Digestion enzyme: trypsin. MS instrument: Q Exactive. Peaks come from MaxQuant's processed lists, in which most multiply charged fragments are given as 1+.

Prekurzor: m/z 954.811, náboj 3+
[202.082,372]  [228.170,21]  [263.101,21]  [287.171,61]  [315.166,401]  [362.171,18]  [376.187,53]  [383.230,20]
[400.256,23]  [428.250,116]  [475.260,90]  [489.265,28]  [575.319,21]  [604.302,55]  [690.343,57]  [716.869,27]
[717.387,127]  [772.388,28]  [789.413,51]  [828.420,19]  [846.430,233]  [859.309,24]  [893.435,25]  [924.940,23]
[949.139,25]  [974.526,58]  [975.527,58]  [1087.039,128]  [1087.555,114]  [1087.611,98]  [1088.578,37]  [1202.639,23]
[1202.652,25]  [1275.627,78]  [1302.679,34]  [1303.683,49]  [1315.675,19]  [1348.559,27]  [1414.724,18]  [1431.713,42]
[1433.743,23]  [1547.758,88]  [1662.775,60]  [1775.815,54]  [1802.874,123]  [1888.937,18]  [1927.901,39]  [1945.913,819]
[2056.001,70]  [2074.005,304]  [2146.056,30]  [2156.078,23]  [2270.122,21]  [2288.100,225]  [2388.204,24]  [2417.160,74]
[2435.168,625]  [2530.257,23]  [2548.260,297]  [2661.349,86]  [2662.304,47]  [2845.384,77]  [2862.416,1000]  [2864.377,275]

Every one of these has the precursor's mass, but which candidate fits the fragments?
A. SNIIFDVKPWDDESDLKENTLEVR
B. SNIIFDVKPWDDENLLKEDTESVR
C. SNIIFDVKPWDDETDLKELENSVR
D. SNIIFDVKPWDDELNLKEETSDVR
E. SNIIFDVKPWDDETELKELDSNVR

SNIIFDVKPWDDETDLKELENSVR, option C.

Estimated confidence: secure, 99%
Annotation: 475.260 (y4); 604.302 (y5 +E); 717.387 (y6 +L); 846.430 (y7 +E); 974.526 (y8 +K); 1087.611 (y9 +L); 1202.639 (y10 +D); 1303.683 (y11 +T); 716.869 (y12^2 +E); 1547.758 (y13 +D); 1662.775 (y14 +D); 924.940 (y15^2 +W); 1945.913 (y16 +P); 2074.005 (y17 +K); 1087.039 (y18^2 +V); 2288.100 (y19 +D); 2435.168 (y20 +F); 2548.260 (y21 +I); 2661.349 (y22 +I); 202.082 (b2 +SN); 315.166 (b3 +I); 428.250 (b4 +I); 575.319 (b5 +F); 690.343 (b6 +D); 789.413 (b7 +V); 1315.675 (b11); 1775.815 (b15); 2146.056 (b18 +LKE); 828.420 (y7-H2O); 1414.724 (y12-H2O); 1927.901 (y16-H2O); 2056.001 (y17-H2O); 2417.160 (y20-H2O); 2530.257 (y21-H2O); 772.388 (b7-NH3); 287.171 (a3); 400.256 (a4); 949.139 (prec-NH3^3); 1431.713 (prec^2); 2862.416 (prec); 228.170 (internal VK); 263.101 (internal FD); 362.171 (internal FDV); 376.187 (internal IFD); 975.527 (y8 isotope)